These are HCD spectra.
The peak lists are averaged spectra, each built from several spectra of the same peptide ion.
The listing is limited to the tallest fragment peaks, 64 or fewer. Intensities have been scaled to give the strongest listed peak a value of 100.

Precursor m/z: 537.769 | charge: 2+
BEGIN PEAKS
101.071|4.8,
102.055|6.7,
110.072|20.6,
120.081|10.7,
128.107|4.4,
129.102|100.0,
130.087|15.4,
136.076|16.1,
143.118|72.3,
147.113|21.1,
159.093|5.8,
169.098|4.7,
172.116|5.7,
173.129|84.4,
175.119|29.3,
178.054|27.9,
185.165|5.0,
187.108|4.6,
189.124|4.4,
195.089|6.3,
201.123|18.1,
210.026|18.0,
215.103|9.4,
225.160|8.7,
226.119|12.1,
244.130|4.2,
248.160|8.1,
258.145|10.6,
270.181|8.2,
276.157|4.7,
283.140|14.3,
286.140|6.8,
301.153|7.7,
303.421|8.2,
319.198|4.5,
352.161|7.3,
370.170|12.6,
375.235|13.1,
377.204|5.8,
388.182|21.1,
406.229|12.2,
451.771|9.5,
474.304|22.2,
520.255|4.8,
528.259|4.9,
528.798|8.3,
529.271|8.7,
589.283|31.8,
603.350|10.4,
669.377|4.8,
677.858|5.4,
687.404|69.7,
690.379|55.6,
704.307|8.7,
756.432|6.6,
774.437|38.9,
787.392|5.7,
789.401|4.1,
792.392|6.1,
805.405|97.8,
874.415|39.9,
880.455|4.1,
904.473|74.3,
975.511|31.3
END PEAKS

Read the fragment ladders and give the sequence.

Taking the precursor at m/z 537.769 with its charge of 2+, we get a neutral mass of 1073.523 Da.

y series | from C-terminus | start H2O + H+ (19.018):
y1 147.113: +128.095 = K
y2 276.157: +129.044 = E
y3 377.204: +101.047 = T
y5 589.283: +212.079 = possibly D + P (order not shown)
y6 704.307: +115.024 = D
y8 874.415: +170.108 = possibly A + V, or G + L/I (order not shown)
From the final y ion to the whole peptide (MH+): 200.12 = possibly L/I + S, or T + V (order not shown)

Reading the b ions from the N-terminus, with a proton (1.007) as the start:
b2 201.123: +200.116 = possibly L/I + S, or T + V (order not shown)
b3 258.145: +57.022 = G

Given the precursor mass, the b ion at 258.145 and the y ion at 704.307 break bonds that are 113.09 apart: L/I

The steps fix <200.116>GLD<212.079>TEK, where a mass stands for residues that they leave open. I and L are not distinguished.

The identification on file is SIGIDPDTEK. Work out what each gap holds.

200.116 Da is SI, whose residues add up to 200.116.
212.079 Da is PD, whose residues add up to 212.080.
Peptide mass: 1073.524 Da (calculated).

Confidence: 99%
Peak labels:
mz,ion
102.055,imm E
129.102,y1-H2O+
130.087,y1-NH3+
147.113,y1+
173.129,a2+
201.123,b2+
258.145,b3+
276.157,y2+
286.140,y5-H2O++
377.204,y3+
589.283,y5+
704.307,y6+
874.415,y8+